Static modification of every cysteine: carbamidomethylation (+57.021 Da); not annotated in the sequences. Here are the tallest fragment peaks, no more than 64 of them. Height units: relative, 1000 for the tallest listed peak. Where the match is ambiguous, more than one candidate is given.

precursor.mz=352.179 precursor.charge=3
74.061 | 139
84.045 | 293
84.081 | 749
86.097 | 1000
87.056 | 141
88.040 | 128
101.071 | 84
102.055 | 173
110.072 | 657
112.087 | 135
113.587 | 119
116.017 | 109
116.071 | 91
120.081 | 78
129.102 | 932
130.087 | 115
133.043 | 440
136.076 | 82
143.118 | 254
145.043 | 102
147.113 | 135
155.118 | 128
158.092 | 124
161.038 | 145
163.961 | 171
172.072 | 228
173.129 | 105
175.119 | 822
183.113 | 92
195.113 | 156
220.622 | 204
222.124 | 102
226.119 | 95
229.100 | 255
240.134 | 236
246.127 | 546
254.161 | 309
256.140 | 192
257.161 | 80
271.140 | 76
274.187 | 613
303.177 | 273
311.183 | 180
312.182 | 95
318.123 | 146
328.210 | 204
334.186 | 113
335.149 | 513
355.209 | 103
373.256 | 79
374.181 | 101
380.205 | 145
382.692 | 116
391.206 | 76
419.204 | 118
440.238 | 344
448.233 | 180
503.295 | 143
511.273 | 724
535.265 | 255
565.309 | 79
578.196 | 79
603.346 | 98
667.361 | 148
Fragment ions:
- y1+, 175.12
- y2+, 303.18
- y3+, 440.24
- y3++, 220.62
- y4+, 511.27
- y4++, 256.14
- y6+, 667.36
- y6++, 334.19
- y7++, 391.21
- y1-NH3+, 158.09
- y7-NH3++, 382.69
- a1+, 133.04
- a2+, 246.13
- int NGV, 271.14
- immonium Q-NH3, 84.05
- immonium L/I, 86.10
- immonium N, 87.06
- immonium Q, 101.07
- immonium H, 110.07
- immonium R-NH3, 112.09
Putative IDs:
  CLNGVAHQR (99%)
Mods: only the fixed ones
Molecular formula: C42H71N17O13S
Explained intensity: 44%
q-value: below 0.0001
Source protein: Transmembrane protein 120B,Transmembrane protein 120 homolog,Transmembrane protein 120B-B,Transmembrane protein 120A,Transmembrane protein 120B-A (MEDL_9252, A0A8S3QC25)
Position in protein: 57-65
Organism: Mytilus edulis
Order not shown by the fragments: C1-L2, G4-V5

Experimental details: Sampled organism(s): Mytilus edulis. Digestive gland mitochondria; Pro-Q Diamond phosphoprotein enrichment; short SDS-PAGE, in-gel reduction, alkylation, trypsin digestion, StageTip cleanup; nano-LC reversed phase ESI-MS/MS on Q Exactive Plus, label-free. Sample details: material: digestive gland mitochondria; extract: phosphoprotein enrichment; treatment: normoxic control. Proteins were proteolysed with trypsin.